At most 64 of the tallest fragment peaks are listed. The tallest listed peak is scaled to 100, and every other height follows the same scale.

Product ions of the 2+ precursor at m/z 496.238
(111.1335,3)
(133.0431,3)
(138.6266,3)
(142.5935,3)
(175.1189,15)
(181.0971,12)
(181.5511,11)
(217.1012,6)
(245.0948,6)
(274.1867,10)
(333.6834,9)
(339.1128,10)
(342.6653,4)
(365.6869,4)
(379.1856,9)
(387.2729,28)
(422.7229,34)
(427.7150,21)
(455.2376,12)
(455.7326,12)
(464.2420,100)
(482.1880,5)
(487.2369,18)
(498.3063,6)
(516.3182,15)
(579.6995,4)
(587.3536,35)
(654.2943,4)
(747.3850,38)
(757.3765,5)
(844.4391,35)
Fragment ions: 175.1189 = y1+, 274.1867 = y2+, 387.2729 = y3+, 516.3182 = y4+, 587.3536 = y5+, 747.3850 = y6+, 844.4391 = y7+, 422.7229 = y7++, 245.0948 = b2+, 498.3063 = y4-H2O+, 365.6869 = y6-NH3++, 181.0971 = b2-CH4SO+, 654.2943 = b6-CH4SO+, 217.1012 = a2+, 464.2420 = parent-CH4SO++, 487.2369 = parent-H2O++, 133.0431 = imm(C(cam))
Leading candidate: M[Oxidation]PC[Carbamidomethyl]AELVR (prob. 99%)
Mods: oxidation on M1 and carbamidomethylation on C3
Theoretical neutral mass: 990.4627 Da
Intensity explained: 77%
Bonds covered: 7 of 7
Species: Homo sapiens
Precursor neutral mass: 990.461 Da

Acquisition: The biological source of the sample is Homo sapiens. Recorded for this sample: strain: HAP1; material: cells; genotype: ADO knockout, transfected with JUNB-FLAG plasmid; health: chronic myelogenous leukemia derived cell line; treatment: non-targeting control siRNA; dose: 25 nM siRNA; medium: IMDM; extract: JUNB-FLAG immunoprecipitation (Flag-Trap), Arg-C digest. How were the spectra acquired? On Orbitrap Eclipse, using HCD.